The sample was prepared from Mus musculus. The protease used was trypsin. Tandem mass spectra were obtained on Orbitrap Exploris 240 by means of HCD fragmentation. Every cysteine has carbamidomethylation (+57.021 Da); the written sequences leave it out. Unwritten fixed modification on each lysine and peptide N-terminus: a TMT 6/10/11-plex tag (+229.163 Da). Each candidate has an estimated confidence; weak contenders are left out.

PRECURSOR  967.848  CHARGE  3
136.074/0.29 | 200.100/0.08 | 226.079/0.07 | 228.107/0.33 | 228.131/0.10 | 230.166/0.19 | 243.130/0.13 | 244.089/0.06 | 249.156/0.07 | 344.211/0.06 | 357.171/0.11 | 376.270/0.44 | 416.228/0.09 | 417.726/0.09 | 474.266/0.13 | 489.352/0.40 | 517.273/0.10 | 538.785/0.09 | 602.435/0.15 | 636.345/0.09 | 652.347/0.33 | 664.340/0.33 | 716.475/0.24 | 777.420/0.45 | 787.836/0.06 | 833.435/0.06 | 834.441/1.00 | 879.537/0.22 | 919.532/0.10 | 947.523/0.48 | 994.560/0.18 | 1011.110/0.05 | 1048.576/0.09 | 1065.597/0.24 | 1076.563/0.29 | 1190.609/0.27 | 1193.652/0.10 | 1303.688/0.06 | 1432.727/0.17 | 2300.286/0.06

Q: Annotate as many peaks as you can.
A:
mz,ion
136.074,imm. Y
200.100,internal QA
226.079,internal EN-H2O
228.131,internal NL
230.166,intact tag
243.130,internal IE
244.089,internal EN
357.171,internal IEN
376.270,y1
416.228,b2
489.352,y2
517.273,b3
602.435,y3
636.345,a4
664.340,b4
716.475,y4
777.420,b5
834.441,b6
879.537,y5
919.532,a7
947.523,b7
994.560,y6
1048.576,y7-NH3
1065.597,y7
1076.563,b8
1190.609,b9
1193.652,y8
1303.688,b10
1432.727,b11

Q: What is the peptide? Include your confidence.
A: ADTFLGIENLEYLQADYNLIK
ID confidence: firm, 99%
Other candidates: none found

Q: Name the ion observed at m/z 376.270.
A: For m/z 376.270, the assignment is y1: the last residue (K), charge 1+.

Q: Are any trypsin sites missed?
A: Zero missed sites.

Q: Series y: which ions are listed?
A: y1, y2, y3, y4, y5, y6, y7 and y8.